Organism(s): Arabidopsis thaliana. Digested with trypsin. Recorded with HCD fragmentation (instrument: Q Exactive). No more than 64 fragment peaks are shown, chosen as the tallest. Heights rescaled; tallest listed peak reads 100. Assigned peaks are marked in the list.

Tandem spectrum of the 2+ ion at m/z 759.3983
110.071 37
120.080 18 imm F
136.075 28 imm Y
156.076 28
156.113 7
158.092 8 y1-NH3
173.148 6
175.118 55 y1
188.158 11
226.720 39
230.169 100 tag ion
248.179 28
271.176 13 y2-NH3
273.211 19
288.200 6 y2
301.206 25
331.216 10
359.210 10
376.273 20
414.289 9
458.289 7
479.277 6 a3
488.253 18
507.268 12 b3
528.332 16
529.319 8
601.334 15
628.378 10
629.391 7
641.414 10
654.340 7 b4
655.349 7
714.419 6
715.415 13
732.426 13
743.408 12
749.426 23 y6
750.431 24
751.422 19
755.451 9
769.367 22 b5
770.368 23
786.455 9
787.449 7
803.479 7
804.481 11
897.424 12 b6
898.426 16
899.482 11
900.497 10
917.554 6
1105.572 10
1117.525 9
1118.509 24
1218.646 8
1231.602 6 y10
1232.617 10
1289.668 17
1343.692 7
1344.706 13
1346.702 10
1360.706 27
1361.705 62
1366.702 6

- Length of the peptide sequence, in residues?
  Length: 11 residues.

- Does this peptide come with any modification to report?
  Affirmative: a TMT 6/10/11-plex tag on the N-terminus.

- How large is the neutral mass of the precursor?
  1516.782 Da, from (m/z − 1.00728) × 2.

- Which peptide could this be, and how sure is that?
  #1 [+229.1629]-GGYFDQYGIIR (confidence 99%)

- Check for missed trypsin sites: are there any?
  None.

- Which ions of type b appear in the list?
  b3, b4, b5 and b6.

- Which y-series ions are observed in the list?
  y1, y2, y6 and y10.

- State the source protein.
  Glucose-6-phosphate 1-dehydrogenase 1, chloroplastic (G6PD1, Q43727), residues 310 to 320 (not unique: other genes encoding it, 5).